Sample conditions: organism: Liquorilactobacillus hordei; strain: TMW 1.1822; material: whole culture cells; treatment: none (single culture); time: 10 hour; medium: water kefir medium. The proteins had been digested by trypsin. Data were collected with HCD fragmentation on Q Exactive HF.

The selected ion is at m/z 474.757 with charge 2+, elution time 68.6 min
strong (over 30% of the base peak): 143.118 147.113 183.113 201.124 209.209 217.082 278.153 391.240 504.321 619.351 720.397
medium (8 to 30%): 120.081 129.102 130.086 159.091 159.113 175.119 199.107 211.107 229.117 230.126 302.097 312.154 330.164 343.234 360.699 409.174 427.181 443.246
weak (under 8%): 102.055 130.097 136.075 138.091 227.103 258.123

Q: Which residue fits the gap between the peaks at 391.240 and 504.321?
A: Spacing 113.081 -> leucine or isoleucine (L/I), residue mass 113.084.

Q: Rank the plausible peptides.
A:
1) EVTDILMK, secure

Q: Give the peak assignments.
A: 147.11: y1; 278.15: y2; 391.24: y3; 504.32: y4; 619.35: y5; 720.40: y6; 360.70: y6^2; 229.12: b2; 330.16: b3; 129.10: y1-18; 130.09: y1-17; 211.11: b2-18; 312.15: b3-18; 427.18: b4-18; 102.06: a1; 201.12: a2; 217.08: internal TD